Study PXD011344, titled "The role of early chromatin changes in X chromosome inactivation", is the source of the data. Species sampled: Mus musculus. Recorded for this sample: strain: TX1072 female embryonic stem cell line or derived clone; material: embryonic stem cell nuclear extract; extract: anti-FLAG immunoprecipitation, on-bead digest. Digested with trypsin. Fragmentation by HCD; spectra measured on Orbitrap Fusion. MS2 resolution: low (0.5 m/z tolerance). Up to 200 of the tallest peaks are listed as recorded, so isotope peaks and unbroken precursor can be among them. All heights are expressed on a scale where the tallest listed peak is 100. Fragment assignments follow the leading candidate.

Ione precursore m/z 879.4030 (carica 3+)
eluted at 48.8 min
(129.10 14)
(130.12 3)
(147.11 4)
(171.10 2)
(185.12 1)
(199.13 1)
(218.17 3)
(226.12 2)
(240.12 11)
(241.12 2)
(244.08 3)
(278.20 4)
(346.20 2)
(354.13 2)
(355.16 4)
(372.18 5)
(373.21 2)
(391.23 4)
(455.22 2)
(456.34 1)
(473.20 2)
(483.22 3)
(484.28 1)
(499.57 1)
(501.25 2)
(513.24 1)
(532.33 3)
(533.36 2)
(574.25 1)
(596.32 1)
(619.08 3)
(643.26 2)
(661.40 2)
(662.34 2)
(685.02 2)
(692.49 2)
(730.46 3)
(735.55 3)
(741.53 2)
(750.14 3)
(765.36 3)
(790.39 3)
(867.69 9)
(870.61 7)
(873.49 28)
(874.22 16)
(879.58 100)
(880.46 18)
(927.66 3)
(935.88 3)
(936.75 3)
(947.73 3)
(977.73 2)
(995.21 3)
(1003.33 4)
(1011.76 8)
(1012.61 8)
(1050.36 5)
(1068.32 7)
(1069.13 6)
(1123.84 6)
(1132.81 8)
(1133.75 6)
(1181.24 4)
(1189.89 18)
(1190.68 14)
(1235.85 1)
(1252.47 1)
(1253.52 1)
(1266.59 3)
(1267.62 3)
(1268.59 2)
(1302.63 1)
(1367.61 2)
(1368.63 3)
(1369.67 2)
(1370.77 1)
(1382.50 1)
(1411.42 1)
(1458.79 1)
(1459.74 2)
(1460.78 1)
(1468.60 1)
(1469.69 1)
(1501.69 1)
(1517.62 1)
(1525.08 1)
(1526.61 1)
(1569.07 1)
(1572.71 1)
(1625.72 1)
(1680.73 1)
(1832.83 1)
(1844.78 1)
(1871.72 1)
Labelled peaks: y1-H2O (129.10) | y1 (147.11) | b2-H2O (240.12) | y2 (278.20) | b3-H2O (354.13) | b3-NH3 (355.16) | b3 (372.18) | y3 (391.23) | a4 (473.20) | b4-H2O (483.22) | b4-H2O M+1 (484.28) | b4 (501.25) | b5-H2O (596.32) | b10-H2O²⁺ (619.08) | b11²⁺ (692.49) | b12²⁺ (750.14) | y6 (765.36) | parent-H2O³⁺ (873.49) | b15²⁺ (935.88) | y15²⁺ (947.73) | y16²⁺ (1011.76) | y17²⁺ (1068.32) | y18²⁺ (1132.81) | y19²⁺ (1189.89) | y10 (1252.47) | y10 M+1 (1253.52)
Candidate: EKNEIQNRLEEDQEDMNELMK as its M+1 isotope
Probability correct: 45%
Competing matches: EKNEIQNRLEEDQ[Deamidated]EDMNELMK (30%); EKNEIQNRLEEDQEDMN[Deamidated]ELMK (5%)
Observed mass: 2635.187 Da (M+1 peak)